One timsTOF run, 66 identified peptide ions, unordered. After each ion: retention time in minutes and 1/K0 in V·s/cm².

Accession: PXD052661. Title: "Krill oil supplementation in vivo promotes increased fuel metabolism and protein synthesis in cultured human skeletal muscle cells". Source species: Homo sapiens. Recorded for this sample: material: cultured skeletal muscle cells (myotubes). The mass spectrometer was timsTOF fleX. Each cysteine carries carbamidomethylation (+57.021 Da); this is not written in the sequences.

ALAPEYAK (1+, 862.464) RT 11.6 min; 1/K0 = 1.237
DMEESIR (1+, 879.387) RT 12.1 min; 1/K0 = 1.234
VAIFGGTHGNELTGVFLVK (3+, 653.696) RT 41.3 min; 1/K0 = 0.875
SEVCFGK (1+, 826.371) RT 11.0 min; 1/K0 = 1.202
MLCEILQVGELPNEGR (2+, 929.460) RT 40.7 min; 1/K0 = 1.023
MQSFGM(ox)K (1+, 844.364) RT 8.8 min; 1/K0 = 1.223
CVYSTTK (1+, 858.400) RT 7.2 min; 1/K0 = 1.226
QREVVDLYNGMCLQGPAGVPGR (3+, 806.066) RT 32.6 min; 1/K0 = 0.855
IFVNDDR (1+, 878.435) RT 13.1 min; 1/K0 = 1.245
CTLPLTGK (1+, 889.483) RT 16.8 min; 1/K0 = 1.256
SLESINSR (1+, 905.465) RT 10.3 min; 1/K0 = 1.264
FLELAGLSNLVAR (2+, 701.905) RT 48.7 min; 1/K0 = 0.908
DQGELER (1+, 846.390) RT 7.6 min; 1/K0 = 1.201
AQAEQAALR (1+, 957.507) RT 8.1 min; 1/K0 = 1.272
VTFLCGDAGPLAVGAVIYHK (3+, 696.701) RT 43.4 min; 1/K0 = 0.921
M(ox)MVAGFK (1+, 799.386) RT 14.4 min; 1/K0 = 1.179
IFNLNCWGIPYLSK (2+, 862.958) RT 53.6 min; 1/K0 = 0.991
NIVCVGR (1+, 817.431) RT 12.7 min; 1/K0 = 1.193
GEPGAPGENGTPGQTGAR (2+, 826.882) RT 9.4 min; 1/K0 = 0.925
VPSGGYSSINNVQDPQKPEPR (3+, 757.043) RT 16.7 min; 1/K0 = 0.884
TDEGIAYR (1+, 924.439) RT 10.8 min; 1/K0 = 1.263
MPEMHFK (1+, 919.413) RT 15.1 min; 1/K0 = 1.273
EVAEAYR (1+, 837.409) RT 8.2 min; 1/K0 = 1.218
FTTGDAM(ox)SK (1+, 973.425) RT 7.7 min; 1/K0 = 1.275
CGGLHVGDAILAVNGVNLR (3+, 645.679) RT 36.5 min; 1/K0 = 0.881
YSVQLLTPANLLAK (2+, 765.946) RT 45.0 min; 1/K0 = 0.956
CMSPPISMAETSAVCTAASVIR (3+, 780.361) RT 45.9 min; 1/K0 = 0.916
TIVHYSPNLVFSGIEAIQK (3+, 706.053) RT 41.0 min; 1/K0 = 0.920
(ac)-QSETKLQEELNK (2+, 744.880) RT 21.6 min; 1/K0 = 0.957
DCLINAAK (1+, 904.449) RT 14.7 min; 1/K0 = 1.265
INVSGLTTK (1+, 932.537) RT 17.5 min; 1/K0 = 1.274
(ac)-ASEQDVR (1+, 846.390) RT 9.1 min; 1/K0 = 1.215
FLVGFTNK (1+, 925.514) RT 26.8 min; 1/K0 = 1.271
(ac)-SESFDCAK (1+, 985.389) RT 14.6 min; 1/K0 = 1.273
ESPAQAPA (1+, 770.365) RT 9.0 min; 1/K0 = 1.145
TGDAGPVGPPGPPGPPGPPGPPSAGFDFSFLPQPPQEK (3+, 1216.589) RT 53.1 min; 1/K0 = 1.012
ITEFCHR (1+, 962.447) RT 8.2 min; 1/K0 = 1.258
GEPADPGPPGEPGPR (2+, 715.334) RT 13.1 min; 1/K0 = 0.856
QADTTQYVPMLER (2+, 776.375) RT 28.0 min; 1/K0 = 0.938
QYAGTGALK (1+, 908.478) RT 9.6 min; 1/K0 = 1.271
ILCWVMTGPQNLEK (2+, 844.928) RT 38.3 min; 1/K0 = 0.967
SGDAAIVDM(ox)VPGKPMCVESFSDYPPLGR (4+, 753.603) RT 39.6 min; 1/K0 = 0.916
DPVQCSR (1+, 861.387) RT 2.6 min; 1/K0 = 1.168
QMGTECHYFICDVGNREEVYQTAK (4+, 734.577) RT 24.7 min; 1/K0 = 0.894
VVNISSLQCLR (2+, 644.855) RT 29.3 min; 1/K0 = 0.879
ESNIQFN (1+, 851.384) RT 17.6 min; 1/K0 = 1.194
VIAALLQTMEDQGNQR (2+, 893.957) RT 36.5 min; 1/K0 = 1.058
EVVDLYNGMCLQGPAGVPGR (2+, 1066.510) RT 38.1 min; 1/K0 = 1.086
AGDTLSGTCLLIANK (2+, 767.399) RT 29.9 min; 1/K0 = 0.957
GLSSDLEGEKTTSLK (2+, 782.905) RT 16.8 min; 1/K0 = 0.973
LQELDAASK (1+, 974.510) RT 11.6 min; 1/K0 = 1.276
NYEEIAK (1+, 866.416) RT 9.8 min; 1/K0 = 1.239
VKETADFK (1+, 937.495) RT 7.6 min; 1/K0 = 1.273
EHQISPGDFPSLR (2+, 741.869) RT 24.8 min; 1/K0 = 0.930
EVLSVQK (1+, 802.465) RT 11.4 min; 1/K0 = 1.186
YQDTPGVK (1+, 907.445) RT 8.3 min; 1/K0 = 1.264
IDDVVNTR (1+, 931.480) RT 12.0 min; 1/K0 = 1.271
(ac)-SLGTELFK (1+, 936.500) RT 25.7 min; 1/K0 = 1.274
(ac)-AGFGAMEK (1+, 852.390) RT 23.4 min; 1/K0 = 1.215
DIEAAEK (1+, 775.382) RT 8.2 min; 1/K0 = 1.151
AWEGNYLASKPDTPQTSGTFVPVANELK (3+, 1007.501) RT 36.0 min; 1/K0 = 0.947
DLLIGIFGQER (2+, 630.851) RT 47.9 min; 1/K0 = 0.868
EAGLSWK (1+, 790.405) RT 16.4 min; 1/K0 = 1.173
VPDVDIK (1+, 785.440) RT 16.1 min; 1/K0 = 1.151
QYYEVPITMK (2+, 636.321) RT 28.0 min; 1/K0 = 0.891
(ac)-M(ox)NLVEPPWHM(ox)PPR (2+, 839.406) RT 31.1 min; 1/K0 = 0.971